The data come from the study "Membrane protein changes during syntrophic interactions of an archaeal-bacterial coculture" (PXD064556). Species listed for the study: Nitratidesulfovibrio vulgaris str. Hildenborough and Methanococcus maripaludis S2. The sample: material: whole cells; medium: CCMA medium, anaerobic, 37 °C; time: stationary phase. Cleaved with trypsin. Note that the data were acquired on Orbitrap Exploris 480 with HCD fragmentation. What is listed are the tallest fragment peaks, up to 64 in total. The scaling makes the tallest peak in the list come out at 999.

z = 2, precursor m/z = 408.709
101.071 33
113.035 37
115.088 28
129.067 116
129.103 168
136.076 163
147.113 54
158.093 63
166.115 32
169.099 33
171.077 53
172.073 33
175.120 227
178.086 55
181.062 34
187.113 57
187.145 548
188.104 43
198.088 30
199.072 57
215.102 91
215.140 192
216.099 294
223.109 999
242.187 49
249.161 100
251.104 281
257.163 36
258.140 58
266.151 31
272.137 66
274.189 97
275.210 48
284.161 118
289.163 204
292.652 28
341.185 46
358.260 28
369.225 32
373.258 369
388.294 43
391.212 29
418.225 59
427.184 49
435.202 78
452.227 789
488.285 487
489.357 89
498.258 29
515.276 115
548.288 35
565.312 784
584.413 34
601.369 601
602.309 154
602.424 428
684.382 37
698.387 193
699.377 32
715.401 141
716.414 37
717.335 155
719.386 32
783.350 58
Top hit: VDSPGWR
ID confidence: 90%
Competing matches: SYIYGGR selected as M+1, 5%
More than one peptide fits the precursor and some of the fragments.
PTMs: none
Chemical formula: C36H53N11O11
Monoisotopic mass: 815.3926 Da
Explained intensity: 10%
Bond coverage: 5 of 6
Source protein: Cytochrome d ubiquinol oxidase, subunit II (cydB, Q726A3)
Residues: 105-111
What each peak is for the leading candidate:
158.093 y1-NH3
175.120 y1
215.102 b2
258.140 y4++
292.652 y5-H2O++
418.225 y3
515.276 y4
602.309 y5
717.335 y6